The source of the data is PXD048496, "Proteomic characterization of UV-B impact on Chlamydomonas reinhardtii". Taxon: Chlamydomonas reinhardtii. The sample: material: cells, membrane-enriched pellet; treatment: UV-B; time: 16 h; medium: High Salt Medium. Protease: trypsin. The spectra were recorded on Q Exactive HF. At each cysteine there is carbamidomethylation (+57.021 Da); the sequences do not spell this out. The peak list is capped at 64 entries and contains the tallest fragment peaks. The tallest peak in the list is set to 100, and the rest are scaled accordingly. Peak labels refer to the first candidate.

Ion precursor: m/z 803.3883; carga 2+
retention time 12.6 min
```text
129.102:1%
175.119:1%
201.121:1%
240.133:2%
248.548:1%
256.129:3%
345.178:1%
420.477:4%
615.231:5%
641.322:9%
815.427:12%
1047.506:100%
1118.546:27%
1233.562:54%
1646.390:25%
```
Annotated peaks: 1047.506 is y11 | 1233.562 is y13 | 1118.546 is y12 | 256.129 is b3-H2O | 240.133 is internal APA | 175.119 is y1 | 201.121 is internal TV
Suggested sequence: TATVDAPASASSEGSVR
Confidence in the match: 0.90
Close rivals: -
Molecular formula: C64H108N20O28 | Theoretical neutral mass: 1604.7642 Da | Error: -1.3 ppm | Explained intensity: 76% | Bonds covered: 4 of 16 | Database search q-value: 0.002 | Protein: Elongation factor Tu, chloroplastic (CHLRE_07g335200v5, A8JCK3) | Location: 67-83 | Measured neutral mass: 1604.762 Da | Order not fixed by the main ion series: T1-V4, P7-V16